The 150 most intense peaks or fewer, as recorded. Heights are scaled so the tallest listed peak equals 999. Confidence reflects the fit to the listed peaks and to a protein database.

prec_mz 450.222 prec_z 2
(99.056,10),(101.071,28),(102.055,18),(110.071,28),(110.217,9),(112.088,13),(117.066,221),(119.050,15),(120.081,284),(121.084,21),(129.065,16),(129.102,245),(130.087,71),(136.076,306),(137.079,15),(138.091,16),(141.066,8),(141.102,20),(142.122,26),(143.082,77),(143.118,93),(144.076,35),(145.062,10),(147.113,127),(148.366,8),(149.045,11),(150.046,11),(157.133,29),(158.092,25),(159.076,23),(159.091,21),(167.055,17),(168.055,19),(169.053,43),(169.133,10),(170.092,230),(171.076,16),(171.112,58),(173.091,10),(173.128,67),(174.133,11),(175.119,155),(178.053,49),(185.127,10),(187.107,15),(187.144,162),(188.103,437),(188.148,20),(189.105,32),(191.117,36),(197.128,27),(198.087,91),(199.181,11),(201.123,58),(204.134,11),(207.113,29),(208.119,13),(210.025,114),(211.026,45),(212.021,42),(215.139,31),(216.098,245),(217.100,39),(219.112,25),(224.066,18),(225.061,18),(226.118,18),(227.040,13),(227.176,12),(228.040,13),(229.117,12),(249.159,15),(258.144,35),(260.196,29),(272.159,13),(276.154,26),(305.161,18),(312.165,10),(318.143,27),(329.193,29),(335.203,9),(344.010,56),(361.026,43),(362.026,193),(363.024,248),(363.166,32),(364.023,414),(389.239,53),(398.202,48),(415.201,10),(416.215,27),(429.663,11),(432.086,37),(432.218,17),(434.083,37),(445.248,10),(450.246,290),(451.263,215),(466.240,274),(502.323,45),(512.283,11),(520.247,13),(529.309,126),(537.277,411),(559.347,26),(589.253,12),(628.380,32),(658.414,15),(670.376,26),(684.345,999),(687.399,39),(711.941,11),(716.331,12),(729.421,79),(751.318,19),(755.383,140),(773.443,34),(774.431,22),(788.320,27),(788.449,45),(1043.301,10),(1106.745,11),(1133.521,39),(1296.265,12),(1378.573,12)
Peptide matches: {"(cam)-SAFAGSFR": "85%"}
Molecular formula: C40H58N12O12; Theoretical neutral mass: 898.4297 Da; Bonds covered: 5 of 7; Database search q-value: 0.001; Observed mass: 898.429 Da
Labelled peaks:
684.35  y6
188.10  a2
537.28  y5
120.08  immonium F
466.24  y4
216.10  b2
117.07  a1
175.12  y1
755.38  y7
198.09  b2-H2O
217.10  b2 M+1
191.12  int. AF-CO
363.17  b3
189.11  a2 M+1
101.07  int. AG-CO
219.11  int. AF
158.09  y1-NH3
121.08  immonium F M+1
305.16  y2-NH3
129.07  int. AG
520.25  y5-NH3
112.09  immonium R-NH3
145.06  b1

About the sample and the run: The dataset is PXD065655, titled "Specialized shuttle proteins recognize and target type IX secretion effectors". The sample was prepared from Flavobacterium johnsoniae. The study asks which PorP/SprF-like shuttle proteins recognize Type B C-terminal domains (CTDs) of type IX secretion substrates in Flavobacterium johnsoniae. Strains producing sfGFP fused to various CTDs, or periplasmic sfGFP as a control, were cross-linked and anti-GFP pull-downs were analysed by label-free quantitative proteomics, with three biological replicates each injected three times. Experimental condition: strain: CJ1827 (streptomycin-resistant derivative of ATCC 17061); material: cell lysate; medium: Casitone Yeast Extract (CYE); extract: anti-GFP co-immunoprecipitation after DSSO cross-linking. Enzymatic digestion was performed using trypsin. Measured on Q Exactive Plus. Peaks come from MaxQuant's processed lists, in which most multiply charged fragments are given as 1+.